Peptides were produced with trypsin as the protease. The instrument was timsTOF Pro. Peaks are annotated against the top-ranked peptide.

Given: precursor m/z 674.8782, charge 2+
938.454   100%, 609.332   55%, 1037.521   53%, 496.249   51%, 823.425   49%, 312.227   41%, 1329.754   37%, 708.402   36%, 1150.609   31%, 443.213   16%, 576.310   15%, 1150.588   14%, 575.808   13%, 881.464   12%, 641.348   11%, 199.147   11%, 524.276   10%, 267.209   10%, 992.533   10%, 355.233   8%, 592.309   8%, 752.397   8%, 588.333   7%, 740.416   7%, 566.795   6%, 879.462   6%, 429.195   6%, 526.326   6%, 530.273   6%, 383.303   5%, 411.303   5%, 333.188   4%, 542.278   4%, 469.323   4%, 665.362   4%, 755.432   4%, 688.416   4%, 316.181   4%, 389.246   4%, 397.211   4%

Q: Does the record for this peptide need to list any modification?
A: Modifications to report: none.

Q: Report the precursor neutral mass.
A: That works out to 1347.742 Da: (m/z − 1.00728) × 2.

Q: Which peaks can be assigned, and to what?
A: 333.188 (y(3)), 496.249 (y(4)), 609.332 (y(5)), 708.402 (y(6)), 823.425 (y(7)), 938.454 (y(8)), 1037.521 (y(9)), 1150.609 (y(10)), 575.808 (y(10)^2+), 199.147 (b(2)), 312.227 (b(3)), 526.326 (b(5)), 641.348 (b(6)), 740.416 (b(7)), 592.309 (y(5)-NH3), 566.795 (y(10)-H2O^2+), 429.195 (internal-VDDV), 443.213 (internal-LVDD), 576.310 (y(10)^2+ 13C)

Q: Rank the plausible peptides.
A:
* VVLVDDVLYTGR, 99%